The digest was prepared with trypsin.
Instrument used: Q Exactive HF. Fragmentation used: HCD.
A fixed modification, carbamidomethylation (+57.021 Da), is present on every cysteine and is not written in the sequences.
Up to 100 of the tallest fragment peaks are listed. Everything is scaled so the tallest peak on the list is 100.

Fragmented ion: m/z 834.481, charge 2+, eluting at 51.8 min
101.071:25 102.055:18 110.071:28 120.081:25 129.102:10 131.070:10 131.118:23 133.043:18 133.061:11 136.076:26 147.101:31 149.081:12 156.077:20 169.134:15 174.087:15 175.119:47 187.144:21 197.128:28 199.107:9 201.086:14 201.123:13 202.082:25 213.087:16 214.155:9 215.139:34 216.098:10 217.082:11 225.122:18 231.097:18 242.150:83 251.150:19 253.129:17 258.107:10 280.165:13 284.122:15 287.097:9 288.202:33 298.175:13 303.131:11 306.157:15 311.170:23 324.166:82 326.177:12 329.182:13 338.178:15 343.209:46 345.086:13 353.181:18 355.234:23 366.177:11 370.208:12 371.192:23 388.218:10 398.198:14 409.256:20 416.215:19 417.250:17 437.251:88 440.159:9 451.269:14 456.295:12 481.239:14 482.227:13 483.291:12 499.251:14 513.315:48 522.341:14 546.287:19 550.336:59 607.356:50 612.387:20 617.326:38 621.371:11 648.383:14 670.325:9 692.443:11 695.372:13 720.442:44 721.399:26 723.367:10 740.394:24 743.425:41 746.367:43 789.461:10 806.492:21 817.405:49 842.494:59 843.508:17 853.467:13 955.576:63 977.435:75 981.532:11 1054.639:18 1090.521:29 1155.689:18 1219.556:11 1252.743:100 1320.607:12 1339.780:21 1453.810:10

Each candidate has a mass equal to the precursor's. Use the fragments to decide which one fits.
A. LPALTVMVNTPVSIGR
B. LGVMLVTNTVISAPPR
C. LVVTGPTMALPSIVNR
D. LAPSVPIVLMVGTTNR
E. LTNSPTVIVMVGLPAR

Answer E: LTNSPTVIVMVGLPAR.

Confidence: confident, 99%
Interpreted peaks: 175.12 (y1), 343.21 (y3), 456.30 (y4), 513.32 (y5), 612.39 (y6), 743.43 (y7), 842.49 (y8), 955.58 (y9), 1054.64 (y10), 1155.69 (y11), 1252.74 (y12), 1339.78 (y13), 1453.81 (y14), 215.14 (b2), 329.18 (b3), 416.22 (b4), 197.13 (b2-H2O), 311.17 (b3-H2O), 398.20 (b4-H2O), 695.37 (b7-H2O), 187.14 (a2), 388.22 (a4), 280.17 (internal PTV-H2O), 298.18 (internal PTV), 303.13 (internal TNS)